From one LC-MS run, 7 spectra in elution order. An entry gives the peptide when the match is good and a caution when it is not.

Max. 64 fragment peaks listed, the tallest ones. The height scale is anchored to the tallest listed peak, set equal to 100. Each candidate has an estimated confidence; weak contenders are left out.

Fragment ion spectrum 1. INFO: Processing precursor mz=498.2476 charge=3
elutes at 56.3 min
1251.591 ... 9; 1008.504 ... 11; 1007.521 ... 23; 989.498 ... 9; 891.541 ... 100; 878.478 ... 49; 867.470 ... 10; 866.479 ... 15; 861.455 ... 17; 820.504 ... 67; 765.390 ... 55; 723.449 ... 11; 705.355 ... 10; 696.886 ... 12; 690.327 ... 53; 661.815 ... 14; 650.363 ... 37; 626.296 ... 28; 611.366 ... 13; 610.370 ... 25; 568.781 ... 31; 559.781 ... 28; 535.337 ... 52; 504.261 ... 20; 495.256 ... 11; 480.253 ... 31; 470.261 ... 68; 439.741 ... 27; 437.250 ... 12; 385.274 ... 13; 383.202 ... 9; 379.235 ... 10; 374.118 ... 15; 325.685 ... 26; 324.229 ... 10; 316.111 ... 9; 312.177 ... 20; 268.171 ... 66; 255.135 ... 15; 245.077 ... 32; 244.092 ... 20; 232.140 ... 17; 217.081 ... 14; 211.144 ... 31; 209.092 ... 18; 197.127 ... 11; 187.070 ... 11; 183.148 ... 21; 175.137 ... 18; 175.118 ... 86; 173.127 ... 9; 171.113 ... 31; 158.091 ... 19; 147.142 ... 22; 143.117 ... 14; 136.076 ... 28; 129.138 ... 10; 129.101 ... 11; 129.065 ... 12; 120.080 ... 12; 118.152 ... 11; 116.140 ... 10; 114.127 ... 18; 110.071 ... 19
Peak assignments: 175.118 -> y1 | 232.140 -> y2 | 535.337 -> y4 | 268.171 -> y4(2+) | 650.363 -> y5 | 325.685 -> y5(2+) | 765.390 -> y6 | 383.202 -> y6(2+) | 878.478 -> y7 | 439.741 -> y7(2+) | 1007.521 -> y8 | 504.261 -> y8(2+) | 568.781 -> y9(2+) | 1251.591 -> y10 | 626.296 -> y10(2+) | 661.815 -> y11(2+) | 690.327 -> y12(2+) | 171.113 -> b2 | 158.091 -> y1-NH3 | 861.455 -> y7-NH3 | 989.498 -> y8-H2O | 495.256 -> y8-H2O(2+) | 559.781 -> y9-H2O(2+) | 143.117 -> a2 | 129.065 -> GA internal | 187.070 -> AD internal | 217.081 -> DE-CO internal | 244.092 -> GAD internal | 245.077 -> DE internal | 374.118 -> DEE internal | 120.080 -> imm(F)
Likeliest peptide: IGADEEIDDFK[Dimethyl]GR 0.90
Mods: dimethylation on K11; Cleavages seen: 11 of 12

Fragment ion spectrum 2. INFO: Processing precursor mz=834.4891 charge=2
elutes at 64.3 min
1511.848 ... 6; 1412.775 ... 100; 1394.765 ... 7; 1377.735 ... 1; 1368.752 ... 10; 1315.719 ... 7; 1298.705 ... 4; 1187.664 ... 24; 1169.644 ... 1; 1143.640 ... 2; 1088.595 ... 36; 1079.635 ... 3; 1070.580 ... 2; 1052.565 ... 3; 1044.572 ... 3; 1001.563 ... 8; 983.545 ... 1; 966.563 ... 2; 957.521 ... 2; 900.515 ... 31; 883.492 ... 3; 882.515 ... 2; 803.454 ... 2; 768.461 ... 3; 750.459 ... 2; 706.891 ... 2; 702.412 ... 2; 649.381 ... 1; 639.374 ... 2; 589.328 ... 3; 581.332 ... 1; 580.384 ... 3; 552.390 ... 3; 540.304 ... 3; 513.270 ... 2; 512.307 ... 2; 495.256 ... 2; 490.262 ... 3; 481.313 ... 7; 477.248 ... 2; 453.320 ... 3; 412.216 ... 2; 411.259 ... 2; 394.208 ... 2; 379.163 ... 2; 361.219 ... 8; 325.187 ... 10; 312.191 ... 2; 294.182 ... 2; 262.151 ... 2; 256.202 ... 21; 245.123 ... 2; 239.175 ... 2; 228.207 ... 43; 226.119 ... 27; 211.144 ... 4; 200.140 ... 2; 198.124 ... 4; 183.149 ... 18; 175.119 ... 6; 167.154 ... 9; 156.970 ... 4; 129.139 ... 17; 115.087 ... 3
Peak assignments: 175.119 -> y1 | 262.151 -> y2 | 361.219 -> y3 | 490.262 -> y4 | 589.328 -> y5 | 702.412 -> y6 | 803.454 -> y7 | 900.515 -> y8 | 1001.563 -> y9 | 1088.595 -> y10 | 1187.664 -> y11 | 1315.719 -> y12 | 1412.775 -> y13 | 706.891 -> y13(2+) | 1511.848 -> y14 | 256.202 -> b2 | 481.313 -> b4 | 580.384 -> b5 | 768.461 -> b7 | 966.563 -> b9 | 245.123 -> y2-NH3 | 883.492 -> y8-NH3 | 983.545 -> y9-H2O | 1070.580 -> y10-H2O | 1169.644 -> y11-H2O | 1298.705 -> y12-NH3 | 1394.765 -> y13-H2O | 239.175 -> b2-NH3 | 129.139 -> a1 | 228.207 -> a2 | 453.320 -> a4 | 552.390 -> a5 | 198.124 -> PQ-CO internal | 226.119 -> PQ internal | 294.182 -> PTL-H2O internal | 312.191 -> PTL internal | 325.187 -> VPQ internal | 411.259 -> PTLV internal | 412.216 -> PQVS internal | 513.270 -> PQVST internal | 540.304 -> PTLVE internal | 639.374 -> PTLVEV internal
Likeliest peptide: [Dimethyl]-KVPQVSTPTLVEVSR 0.45 / K[Dimethyl]VPQVSTPTLVEVSR 0.40
The peaks do not settle the modification site.

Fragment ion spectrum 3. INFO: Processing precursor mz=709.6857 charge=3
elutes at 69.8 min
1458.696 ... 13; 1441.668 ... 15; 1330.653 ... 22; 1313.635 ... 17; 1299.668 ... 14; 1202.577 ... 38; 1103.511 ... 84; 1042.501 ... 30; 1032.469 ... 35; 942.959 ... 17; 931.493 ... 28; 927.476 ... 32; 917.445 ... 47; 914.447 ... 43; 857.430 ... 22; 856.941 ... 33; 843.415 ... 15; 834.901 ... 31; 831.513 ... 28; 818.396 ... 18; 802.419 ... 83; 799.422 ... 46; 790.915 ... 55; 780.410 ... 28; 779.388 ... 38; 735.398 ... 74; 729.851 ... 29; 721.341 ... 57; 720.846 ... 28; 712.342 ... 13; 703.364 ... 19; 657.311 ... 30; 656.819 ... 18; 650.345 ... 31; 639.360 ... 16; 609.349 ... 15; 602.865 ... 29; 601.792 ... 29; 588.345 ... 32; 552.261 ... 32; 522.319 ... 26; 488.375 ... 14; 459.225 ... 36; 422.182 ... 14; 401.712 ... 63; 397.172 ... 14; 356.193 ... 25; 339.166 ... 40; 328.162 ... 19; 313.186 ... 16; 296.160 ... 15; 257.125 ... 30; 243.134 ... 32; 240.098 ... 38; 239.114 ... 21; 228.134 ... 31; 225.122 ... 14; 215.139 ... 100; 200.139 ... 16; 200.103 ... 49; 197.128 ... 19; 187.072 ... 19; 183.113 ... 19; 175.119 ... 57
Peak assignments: 175.119 -> y1 | 522.319 -> y4 | 609.349 -> y5 | 780.410 -> y7 | 927.476 -> y8 | 1042.501 -> y9 | 1299.668 -> y11 | 650.345 -> y11(2+) | 735.398 -> y13(2+) | 799.422 -> y14(2+) | 856.941 -> y15(2+) | 914.447 -> y16(2+) | 187.072 -> b2 | 790.915 -> y14-NH3(2+) | 397.172 -> b4-H2O
Likeliest peptide: EGLDDQGLTK[Dimethyl]DFGNSPLHR 0.90
Mods: dimethylation on K10; Cleavages seen: 12 of 18

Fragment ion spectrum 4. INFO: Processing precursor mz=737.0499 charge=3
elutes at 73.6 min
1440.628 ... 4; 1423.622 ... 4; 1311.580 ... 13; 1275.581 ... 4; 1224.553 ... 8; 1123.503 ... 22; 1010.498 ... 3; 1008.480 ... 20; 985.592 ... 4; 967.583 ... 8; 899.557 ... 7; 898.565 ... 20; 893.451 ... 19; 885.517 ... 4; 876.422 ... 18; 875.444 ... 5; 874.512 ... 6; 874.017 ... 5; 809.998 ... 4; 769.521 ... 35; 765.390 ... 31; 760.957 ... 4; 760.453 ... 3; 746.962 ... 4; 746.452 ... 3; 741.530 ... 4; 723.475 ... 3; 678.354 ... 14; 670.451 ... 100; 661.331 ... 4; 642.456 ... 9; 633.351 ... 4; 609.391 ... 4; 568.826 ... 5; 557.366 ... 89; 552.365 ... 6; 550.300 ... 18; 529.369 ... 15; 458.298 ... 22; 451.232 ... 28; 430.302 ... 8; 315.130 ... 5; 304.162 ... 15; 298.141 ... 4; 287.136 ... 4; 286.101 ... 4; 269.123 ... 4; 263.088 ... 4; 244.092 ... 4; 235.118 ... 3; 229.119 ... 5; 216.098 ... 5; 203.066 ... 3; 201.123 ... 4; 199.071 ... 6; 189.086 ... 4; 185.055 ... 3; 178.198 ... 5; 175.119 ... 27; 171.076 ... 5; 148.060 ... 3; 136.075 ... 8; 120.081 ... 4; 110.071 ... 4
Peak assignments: 175.119 -> y1 | 304.162 -> y2 | 451.232 -> y3 | 550.300 -> y4 | 678.354 -> y5 | 765.390 -> y6 | 893.451 -> y7 | 1008.480 -> y8 | 1123.503 -> y9 | 1224.553 -> y10 | 1311.580 -> y11 | 1440.628 -> y12 | 876.422 -> y15(2+) | 458.298 -> b4 | 557.366 -> b5 | 670.451 -> b6 | 769.521 -> b7 | 898.565 -> b8 | 985.592 -> b9 | 287.136 -> y2-NH3 | 661.331 -> y5-NH3 | 875.444 -> y7-H2O | 967.583 -> b9-H2O | 430.302 -> a4 | 529.369 -> a5 | 642.456 -> a6 | 171.076 -> TS-H2O internal | 189.086 -> TS internal | 201.123 -> SL internal | 216.098 -> QS internal | 229.119 -> VE internal | 244.092 -> DQ internal | 120.081 -> imm(F)
Likeliest peptide: K[Dimethyl]TSLVIVESTDDQSQVFER 0.85
Mods: dimethylation on K1; Cleavages seen: 15 of 18

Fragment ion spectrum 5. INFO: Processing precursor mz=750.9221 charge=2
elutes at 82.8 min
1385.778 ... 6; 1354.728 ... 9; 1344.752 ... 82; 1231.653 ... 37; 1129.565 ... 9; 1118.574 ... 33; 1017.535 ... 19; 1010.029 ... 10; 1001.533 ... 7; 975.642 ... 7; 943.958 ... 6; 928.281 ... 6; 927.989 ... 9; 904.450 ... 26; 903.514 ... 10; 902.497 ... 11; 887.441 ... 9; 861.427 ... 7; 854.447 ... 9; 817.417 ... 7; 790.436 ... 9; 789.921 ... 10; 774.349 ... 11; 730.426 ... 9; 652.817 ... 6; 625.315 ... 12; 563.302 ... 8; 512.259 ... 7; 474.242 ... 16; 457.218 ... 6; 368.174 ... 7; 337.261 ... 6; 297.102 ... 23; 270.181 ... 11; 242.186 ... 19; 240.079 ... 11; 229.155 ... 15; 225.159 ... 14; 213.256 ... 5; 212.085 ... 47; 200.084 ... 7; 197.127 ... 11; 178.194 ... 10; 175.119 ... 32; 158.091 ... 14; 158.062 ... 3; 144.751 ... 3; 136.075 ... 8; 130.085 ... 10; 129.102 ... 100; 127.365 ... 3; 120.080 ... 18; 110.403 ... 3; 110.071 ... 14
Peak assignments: 175.119 -> y1 | 817.417 -> y7 | 904.450 -> y8 | 1017.535 -> y9 | 1118.574 -> y10 | 1344.752 -> y12 | 270.181 -> b2 | 158.091 -> y1-NH3 | 129.102 -> a1 | 242.186 -> a2
Likeliest peptide: [Dimethyl]-QLLTLSNELSQAR 0.90
Mods: dimethylation on the N-terminus; Cleavages seen: 7 of 12

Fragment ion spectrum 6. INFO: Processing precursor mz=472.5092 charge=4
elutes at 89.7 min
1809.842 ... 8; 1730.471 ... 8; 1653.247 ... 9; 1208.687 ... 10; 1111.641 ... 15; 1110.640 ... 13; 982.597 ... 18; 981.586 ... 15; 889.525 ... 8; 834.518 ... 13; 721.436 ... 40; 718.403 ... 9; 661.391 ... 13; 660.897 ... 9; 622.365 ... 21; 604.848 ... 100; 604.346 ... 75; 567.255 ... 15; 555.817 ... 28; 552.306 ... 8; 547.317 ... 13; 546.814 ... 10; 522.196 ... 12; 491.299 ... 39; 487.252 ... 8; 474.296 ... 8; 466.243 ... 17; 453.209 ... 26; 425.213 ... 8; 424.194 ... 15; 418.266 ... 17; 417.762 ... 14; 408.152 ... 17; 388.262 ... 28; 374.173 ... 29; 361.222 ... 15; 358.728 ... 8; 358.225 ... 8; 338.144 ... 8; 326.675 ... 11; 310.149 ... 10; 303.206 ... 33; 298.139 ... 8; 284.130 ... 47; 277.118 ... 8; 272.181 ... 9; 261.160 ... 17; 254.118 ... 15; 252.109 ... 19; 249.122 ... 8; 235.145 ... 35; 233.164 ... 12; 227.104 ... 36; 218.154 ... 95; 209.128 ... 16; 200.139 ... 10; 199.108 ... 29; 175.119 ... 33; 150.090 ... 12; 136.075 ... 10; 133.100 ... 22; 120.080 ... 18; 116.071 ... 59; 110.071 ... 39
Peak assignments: 175.119 -> y1 | 466.243 -> y4 | 622.365 -> y5 | 721.436 -> y6 | 361.222 -> y6(2+) | 834.518 -> y7 | 417.762 -> y7(2+) | 981.586 -> y8 | 491.299 -> y8(2+) | 1110.640 -> y9 | 555.817 -> y9(2+) | 604.346 -> y10(2+) | 660.897 -> y11(2+) | 453.209 -> b4 | 567.255 -> b5 | 284.130 -> b5(2+) | 546.814 -> y9-H2O(2+) | 227.104 -> b2-H2O | 298.139 -> b3-H2O | 116.071 -> a1 | 425.213 -> a4 | 233.164 -> FI-CO internal | 249.122 -> EF-CO internal | 252.109 -> HN internal | 261.160 -> FI internal | 277.118 -> EF internal | 374.173 -> PEF internal | 424.194 -> TAHN internal | 487.252 -> LPEF internal | 110.071 -> imm(H) | 120.080 -> imm(F) | 547.317 -> y9-H2O(2+) isotope | 604.848 -> y10(2+) isotope | 982.597 -> y8 isotope | 1111.641 -> y9 isotope
Likeliest peptide: [Dimethyl]-DTAHNLPEFIVK[Dimethyl]FGSR 0.90
Mods: dimethylation on the N-terminus and dimethylation on K12; Cleavages seen: 10 of 15

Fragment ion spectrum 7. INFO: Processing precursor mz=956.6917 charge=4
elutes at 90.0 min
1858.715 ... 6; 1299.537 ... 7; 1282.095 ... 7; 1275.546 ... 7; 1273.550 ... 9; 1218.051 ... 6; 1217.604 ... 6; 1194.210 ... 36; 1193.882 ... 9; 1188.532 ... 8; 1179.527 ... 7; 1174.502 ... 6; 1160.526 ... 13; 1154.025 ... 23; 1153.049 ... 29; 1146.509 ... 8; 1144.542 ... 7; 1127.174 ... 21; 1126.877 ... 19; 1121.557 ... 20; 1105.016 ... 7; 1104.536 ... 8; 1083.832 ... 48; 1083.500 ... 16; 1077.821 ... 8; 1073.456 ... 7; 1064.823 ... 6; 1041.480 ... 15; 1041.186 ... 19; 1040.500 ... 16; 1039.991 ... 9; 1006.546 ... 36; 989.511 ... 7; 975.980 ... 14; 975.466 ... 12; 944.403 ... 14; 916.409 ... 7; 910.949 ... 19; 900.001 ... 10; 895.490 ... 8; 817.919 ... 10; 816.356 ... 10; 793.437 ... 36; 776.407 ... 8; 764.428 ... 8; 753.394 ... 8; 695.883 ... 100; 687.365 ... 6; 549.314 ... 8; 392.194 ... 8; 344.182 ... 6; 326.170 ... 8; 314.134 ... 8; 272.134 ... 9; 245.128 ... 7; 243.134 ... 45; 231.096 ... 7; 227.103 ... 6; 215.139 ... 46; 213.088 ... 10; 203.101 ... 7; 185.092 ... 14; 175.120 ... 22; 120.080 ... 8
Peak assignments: 175.120 -> y1 | 549.314 -> y4 | 793.437 -> y6 | 1006.546 -> y9 | 1121.557 -> y10 | 695.883 -> y12(2+) | 753.394 -> y13(2+) | 817.919 -> y14(2+) | 910.949 -> y16(2+) | 975.466 -> y17(2+) | 1039.991 -> y18(2+) | 1104.536 -> y19(2+) | 1153.049 -> y20(2+) | 1282.095 -> y22(2+) | 1083.500 -> y29(3+) | 1193.882 -> y32(3+) | 243.134 -> b2 | 344.182 -> b3 | 1144.542 -> b11 | 272.134 -> y2-NH3 | 776.407 -> y6-NH3 | 989.511 -> y9-NH3 | 687.365 -> y12-NH3(2+) | 1273.550 -> y22-NH3(2+) | 326.170 -> b3-H2O | 215.139 -> a2 | 185.092 -> TT-H2O internal | 203.101 -> TT internal | 213.088 -> ET-H2O internal | 227.103 -> EP internal | 231.096 -> ET internal | 245.128 -> PF internal | 392.194 -> PFF internal | 120.080 -> imm(F) | 1040.500 -> y18(2+) isotope | 1083.832 -> y29(3+) isotope | 1194.210 -> y32(3+) isotope
Likeliest peptide: LETTEGASAQRDEEPEEEGEEDLRDGGVPFFINR picked at isotope +2 0.99
Mods: none; Cleavages seen: 18 of 33

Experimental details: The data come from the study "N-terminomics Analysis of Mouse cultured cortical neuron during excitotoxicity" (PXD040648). The sample was prepared from Mus musculus. The study asks which neuronal proteins are proteolytically processed during glutamate-induced excitotoxicity, using N-terminomics (TAILS) on cultured mouse cortical neurons. Untreated neurons and neurons treated with 100 µM glutamate, with or without 20 µM calpeptin, for 30 or 240 min were differentially dimethyl-labelled and combined 1:1, in three biological replicates. These runs appear to be fractions of a calpeptin plus glutamate, 240 min, replicate 3 mix. Sample details: strain: C57BL/6; material: primary cortical neurons (embryonic, 7 days in vitro); medium: neurobasal medium with B27; extract: N-terminal peptide enrichment (TAILS); fraction: fraction 2. enzyme=trypsin. MS/MS on LTQ Orbitrap, fragmentation by HCD.